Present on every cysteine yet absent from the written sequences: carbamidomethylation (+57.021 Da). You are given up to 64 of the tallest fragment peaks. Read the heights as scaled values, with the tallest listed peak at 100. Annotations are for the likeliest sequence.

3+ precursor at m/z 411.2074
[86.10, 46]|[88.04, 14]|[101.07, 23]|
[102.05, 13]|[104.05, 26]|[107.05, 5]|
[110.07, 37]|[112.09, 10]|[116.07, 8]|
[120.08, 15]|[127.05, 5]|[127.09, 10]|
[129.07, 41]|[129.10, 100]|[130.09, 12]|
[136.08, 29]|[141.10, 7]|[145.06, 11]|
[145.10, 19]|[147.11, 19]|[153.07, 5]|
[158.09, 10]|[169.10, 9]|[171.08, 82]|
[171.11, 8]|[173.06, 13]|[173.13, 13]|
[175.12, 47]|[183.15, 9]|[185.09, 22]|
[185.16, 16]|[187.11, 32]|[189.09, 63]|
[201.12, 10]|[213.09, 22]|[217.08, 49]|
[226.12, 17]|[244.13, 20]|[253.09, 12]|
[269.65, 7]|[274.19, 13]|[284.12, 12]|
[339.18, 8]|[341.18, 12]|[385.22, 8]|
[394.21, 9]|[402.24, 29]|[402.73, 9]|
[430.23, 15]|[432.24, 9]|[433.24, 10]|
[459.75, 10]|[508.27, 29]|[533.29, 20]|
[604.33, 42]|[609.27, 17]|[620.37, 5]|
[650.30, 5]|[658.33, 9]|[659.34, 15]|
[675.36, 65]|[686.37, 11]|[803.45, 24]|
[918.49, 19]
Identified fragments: 175.12 = y1, 274.19 = y2, 533.29 = y4, 604.33 = y5, 675.36 = y6, 803.45 = y7, 918.49 = y8, 459.75 = y8^2, 508.27 = y9^2, 339.18 = y9^3, 217.08 = b2, 158.09 = y1-NH3, 385.22 = y3-NH3, 658.33 = y6-NH3, 189.09 = a2, 341.18 = int PDK, 88.04 = imm D, 101.07 = imm Q, 104.05 = imm M, 112.09 = imm R-NH3
Best hit: TDPDKAAMQVR, firm
Chemical formula: C50H86N16O18S | Calculated mass: 1230.6027 Da | Matched intensity: 38% | Bond coverage: 8 of 10 | Protein match: Methionine--tRNA ligase (metG, A1B3P3) | Taxon: Paracoccus denitrificans | Precursor neutral mass: 1230.600 Da

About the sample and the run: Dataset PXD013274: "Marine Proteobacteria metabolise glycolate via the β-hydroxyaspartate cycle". The biological source of the sample is Paracoccus denitrificans PD1222. Experimental condition: strain: PD1222; material: cells; time: mid-exponential phase; extract: SDS lysate, tryptic peptides (SP3). The proteins had been digested by trypsin. Analysis was carried out on Q Exactive.